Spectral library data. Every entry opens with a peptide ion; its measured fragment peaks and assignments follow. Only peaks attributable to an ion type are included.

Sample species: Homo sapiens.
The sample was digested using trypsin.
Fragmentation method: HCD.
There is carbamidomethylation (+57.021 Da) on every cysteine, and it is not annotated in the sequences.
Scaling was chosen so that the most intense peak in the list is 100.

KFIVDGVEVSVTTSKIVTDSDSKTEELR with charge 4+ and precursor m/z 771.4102
1347.693 13 = y25 2+
1162.581 18 = y21 2+
1111.084 37 = b21 2+
1098.074 35 = y20 2+
1064.517 27 = y9
1048.539 100 = y19 2+
1010.041 15 = b19 2+
1005.021 41 = y18 2+
985.518 46 = y27 3+
955.487 91 = y17 2+
936.491 41 = y26 3+
932.475 28 = b26 3+
904.969 40 = y16 2+
898.789 59 = y25 3+
888.484 40 = b8
865.770 13 = y24 3+
854.437 45 = y15 2+
827.434 35 = y23 3+
810.928 17 = y14 2+
775.405 34 = y21 3+
767.406 75 = prec-NH3 4+ 13C
767.156 85 = prec-NH3 4+
766.896 59 = prec-H2O 4+
746.879 41 = y13 2+
732.380 16 = y20 3+
723.378 13 = b14-NH3 2+
699.361 33 = y19 3+
670.357 13 = y18 3+
647.333 55 = y5
603.345 34 = b5
578.327 11 = b11-H2O 2+
532.765 49 = y9 2+
431.736 43 = y7 2+
288.204 38 = y2
276.172 15 = b2
261.160 14 = int FI
233.165 15 = int FI-CO
201.124 13 = int VT
183.112 11 = int VT-H2O
175.119 29 = y1
173.129 31 = int VT-CO
120.081 42 = F immonium
102.055 12 = E immonium
Match confidence: 99%

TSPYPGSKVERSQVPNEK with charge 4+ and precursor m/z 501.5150
1185.641 1 = y10
1086.573 2 = y9
859.459 7 = y15 2+
777.922 100 = y14 2+
769.409 7 = y14-NH3 2+
768.918 4 = y14-H2O 2+
729.396 15 = y13 2+
720.384 1 = y13-H2O 2+
700.884 5 = y12 2+
634.668 4 = y17 3+
605.657 9 = y16 3+
593.321 7 = y10 2+
573.306 17 = y15 3+
543.785 4 = y9 2+
518.951 81 = y14 3+
497.260 3 = prec-NH3 4+
487.256 25 = y4
486.601 3 = y13 3+
476.504 1 = y17 4+ 13C
476.253 1 = y17 4+
470.230 2 = y4-NH3
469.244 2 = y4-H2O
454.744 9 = y16 4+ 13C
454.494 17 = y16 4+
370.214 3 = int PGSK
341.150 6 = int PNE
276.158 3 = y2
261.126 21 = int PY
258.147 1 = a3
242.116 2 = int PGS
233.130 64 = int PY-CO
216.135 1 = int SK
216.100 15 = int SQ
212.104 4 = int PN
189.089 22 = b2
185.094 2 = int SP
171.078 1 = b2-H2O
167.083 1 = int SP-H2O
161.093 39 = a2
157.098 1 = int SP-CO
155.082 1 = int PG
147.114 5 = y1
145.062 3 = int GS
136.077 9 = Y immonium
130.087 3 = y1-NH3
129.103 11 = y1-H2O
Match confidence: 99%

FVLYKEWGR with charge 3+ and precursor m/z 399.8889
838.430 22 = y6
675.366 41 = y5
547.269 41 = y4
534.298 1 = int LYKE
529.258 3 = y4-H2O
525.795 1 = y8 2+
476.262 5 = y7 2+
421.211 2 = int YKE
419.720 2 = y6 2+
418.224 24 = y3
338.186 3 = y5 2+
292.169 4 = int YK
247.147 10 = b2
232.143 6 = y2
219.152 45 = a2
215.117 1 = y2-NH3
213.163 4 = int VL
185.167 11 = int VL-CO
175.121 7 = y1
159.094 4 = W immonium
158.095 1 = y1-NH3
136.077 26 = Y immonium
129.114 1 = R immonium
120.083 100 = F immonium
Match confidence: 99%